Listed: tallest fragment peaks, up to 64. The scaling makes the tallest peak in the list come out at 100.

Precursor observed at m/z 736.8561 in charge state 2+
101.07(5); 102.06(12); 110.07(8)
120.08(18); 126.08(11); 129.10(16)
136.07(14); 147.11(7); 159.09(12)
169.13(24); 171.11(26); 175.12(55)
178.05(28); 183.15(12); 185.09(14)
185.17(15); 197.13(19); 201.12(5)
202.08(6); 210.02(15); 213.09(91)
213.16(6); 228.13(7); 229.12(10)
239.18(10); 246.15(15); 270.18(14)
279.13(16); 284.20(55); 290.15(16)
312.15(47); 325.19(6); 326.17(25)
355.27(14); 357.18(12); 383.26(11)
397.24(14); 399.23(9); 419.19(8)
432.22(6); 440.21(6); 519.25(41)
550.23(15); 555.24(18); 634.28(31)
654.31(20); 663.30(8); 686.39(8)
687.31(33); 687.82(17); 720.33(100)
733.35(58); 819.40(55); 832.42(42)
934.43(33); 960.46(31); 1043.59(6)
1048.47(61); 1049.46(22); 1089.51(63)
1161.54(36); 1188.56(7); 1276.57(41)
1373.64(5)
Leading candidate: VPDINDVGLMEDR
Certainty: 99%
Other possibilities: n/a
Modifications: none
Chemical formula: C61H101N17O23S
Matched intensity: 42%
Backbone bonds with an ion: 12 of 12
Measured neutral mass: 1471.698 Da
Annotation: 102.06 (imm(E)); 169.13 (a2); 175.12 (y1); 197.13 (b2); 270.18 (internal VGL); 290.15 (y2); 312.15 (b3); 326.17 (internal PDI); 419.19 (y3); 440.21 (internal PDIN); 550.23 (y4); 555.24 (internal PDIND); 654.31 (b6); 663.30 (y5); 720.33 (y6); 819.40 (y7); 934.43 (y8); 1048.47 (y9); 1161.54 (y10); 1276.57 (y11); 1373.64 (y12)

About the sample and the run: The proteins underwent trypsin digestion. Acquired on Orbitrap Fusion. The software merged each recognised isotope cluster into one peak at charge 1.